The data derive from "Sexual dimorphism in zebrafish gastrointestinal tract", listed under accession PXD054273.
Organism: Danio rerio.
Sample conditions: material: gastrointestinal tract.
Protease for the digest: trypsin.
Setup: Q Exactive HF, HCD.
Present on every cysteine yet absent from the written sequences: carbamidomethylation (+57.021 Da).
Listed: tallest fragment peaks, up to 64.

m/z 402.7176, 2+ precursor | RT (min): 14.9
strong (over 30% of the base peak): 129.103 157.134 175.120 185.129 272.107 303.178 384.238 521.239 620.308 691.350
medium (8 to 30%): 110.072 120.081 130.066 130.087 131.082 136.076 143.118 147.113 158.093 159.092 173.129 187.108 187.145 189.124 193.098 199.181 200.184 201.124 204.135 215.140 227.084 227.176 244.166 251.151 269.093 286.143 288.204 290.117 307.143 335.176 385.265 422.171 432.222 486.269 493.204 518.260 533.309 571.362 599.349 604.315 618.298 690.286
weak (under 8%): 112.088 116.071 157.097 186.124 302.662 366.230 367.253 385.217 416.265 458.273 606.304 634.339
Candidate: LAVGEMGK (99%)
Modifications: none | Theoretical neutral mass: 803.4211 Da | Mass error: -0.6 ppm | Intensity explained: 30% | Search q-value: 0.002 | From protein: 3-hydroxyacyl-CoA dehydrogenase type-2 (hsd17b10, Q5XJS8) | Protein positions: 130-137 | Species: Danio rerio | Neutral mass: 803.421 Da | Order taken from the database: G4-E5
Fragment annotation: y1 at 147.113, y2 at 204.135, y3 at 335.176, y5 at 521.239, y6 at 620.308, y7 at 691.350, b2 at 185.129, y1-H2O at 129.103, y1-NH3 at 130.087, y2-H2O at 186.124, y2-NH3 at 187.108, a2 at 157.134